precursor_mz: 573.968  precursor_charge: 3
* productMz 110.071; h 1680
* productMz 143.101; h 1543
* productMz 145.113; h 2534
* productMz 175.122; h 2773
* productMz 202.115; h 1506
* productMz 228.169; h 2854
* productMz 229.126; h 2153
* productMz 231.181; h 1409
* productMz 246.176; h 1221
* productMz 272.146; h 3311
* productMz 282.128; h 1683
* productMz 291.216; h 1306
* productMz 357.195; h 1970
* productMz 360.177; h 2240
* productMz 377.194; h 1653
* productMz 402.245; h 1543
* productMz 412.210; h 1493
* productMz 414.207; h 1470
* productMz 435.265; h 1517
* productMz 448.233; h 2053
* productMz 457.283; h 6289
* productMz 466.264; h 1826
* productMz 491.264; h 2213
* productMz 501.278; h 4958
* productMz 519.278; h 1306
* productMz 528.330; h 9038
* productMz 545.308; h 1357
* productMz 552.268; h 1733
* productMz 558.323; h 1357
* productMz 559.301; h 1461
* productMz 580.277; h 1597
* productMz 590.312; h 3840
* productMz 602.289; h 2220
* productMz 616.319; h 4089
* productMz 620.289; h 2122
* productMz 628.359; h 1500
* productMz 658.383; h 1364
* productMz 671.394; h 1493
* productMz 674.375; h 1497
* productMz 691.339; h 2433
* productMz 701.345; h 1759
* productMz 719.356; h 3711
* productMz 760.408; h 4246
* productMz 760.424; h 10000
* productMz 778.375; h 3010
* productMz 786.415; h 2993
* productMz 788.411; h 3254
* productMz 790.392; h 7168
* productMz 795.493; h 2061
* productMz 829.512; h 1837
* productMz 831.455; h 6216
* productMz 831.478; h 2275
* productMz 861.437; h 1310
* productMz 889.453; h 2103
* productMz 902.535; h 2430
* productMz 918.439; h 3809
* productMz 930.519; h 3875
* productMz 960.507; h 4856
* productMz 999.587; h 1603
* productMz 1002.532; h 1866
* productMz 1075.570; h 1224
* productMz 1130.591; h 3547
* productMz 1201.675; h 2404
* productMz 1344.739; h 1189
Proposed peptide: (+144.10)-GGNK(+144.10)DAVAEAAAMAR (confidence 0.99)
Modified residues: an iTRAQ 4-plex tag on the N-terminus and an iTRAQ 4-plex tag on K4; Chemical formula: C65[13C]6H122N22[15N]2O23S; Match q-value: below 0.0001; Source protein: Ribosome-binding ATPase YchF (ychF, A0A2W1KKH1); Organism: Acidithiobacillus ferrooxidans; Precursor neutral mass: 1718.882 Da; Residues whose order the peaks leave open: G1-N3, K4-D5, M13-A14
Explained peaks: y1 at 175.122, y2-NH3 at 229.126, y7^2 at 360.177, y3 at 377.194, y4 at 448.233, b8^2 at 501.278, y5 at 519.278, int. GNK(+144.10)D at 559.301, y6 at 590.312, b4-NH3 at 628.359, y12^2 at 674.375, y7-H2O at 701.345, y7 at 719.356, b5 at 760.424, y8 at 790.392, b6 at 831.455, y9 at 889.453, a7 at 902.535, b7 at 930.519, y10 at 960.507, b9 at 1130.591

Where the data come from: Sampled organism(s): Acidithiobacillus ferrooxidans ATCC 53993. Recorded for this sample: strain: ATCC 53993; material: cells; itraq mix: control (114), adapted to 100 mM CdSO4 (115), 60 min shock in 75 mM CdSO4 (116). The proteins underwent trypsin digestion. Instrument used: TripleTOF 5600.